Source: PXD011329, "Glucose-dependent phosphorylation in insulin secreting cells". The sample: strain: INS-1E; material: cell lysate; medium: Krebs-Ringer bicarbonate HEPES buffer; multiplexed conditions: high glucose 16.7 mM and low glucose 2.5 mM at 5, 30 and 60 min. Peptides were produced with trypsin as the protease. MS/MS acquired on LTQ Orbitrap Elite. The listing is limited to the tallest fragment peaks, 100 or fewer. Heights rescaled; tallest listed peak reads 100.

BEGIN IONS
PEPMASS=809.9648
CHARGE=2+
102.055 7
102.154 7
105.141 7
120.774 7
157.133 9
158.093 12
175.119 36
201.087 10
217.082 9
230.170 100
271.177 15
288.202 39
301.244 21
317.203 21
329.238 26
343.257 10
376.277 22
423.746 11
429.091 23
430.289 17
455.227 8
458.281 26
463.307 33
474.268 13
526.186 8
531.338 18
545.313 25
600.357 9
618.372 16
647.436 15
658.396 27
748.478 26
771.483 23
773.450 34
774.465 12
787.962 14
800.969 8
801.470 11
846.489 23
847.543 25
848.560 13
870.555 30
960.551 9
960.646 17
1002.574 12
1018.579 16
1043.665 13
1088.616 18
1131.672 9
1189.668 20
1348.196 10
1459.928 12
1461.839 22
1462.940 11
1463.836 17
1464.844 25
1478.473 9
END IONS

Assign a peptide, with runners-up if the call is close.
(+229.16)-SLTSLDTALAELR (99%)

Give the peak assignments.
y1+ 175.12 | y2+ 288.20 | y7+ 773.45 | y10+ 1088.62 | y11+ 1189.67 | b1+ 317.20 | b2+ 430.29 | b3+ 531.34 | b4+ 618.37 | b6+ 846.49 | b8+ 1018.58 | b9+ 1131.67 | y1-NH3+ 158.09 | y2-NH3+ 271.18 | b4-H2O+ 600.36 | p-H2O++ 800.97 | p-NH3++ 801.47 | immonium E 102.06 | whole tag 230.17

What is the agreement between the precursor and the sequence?
The m/z calculates to 809.9643, so the error is +0.6 ppm.

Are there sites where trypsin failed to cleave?
No.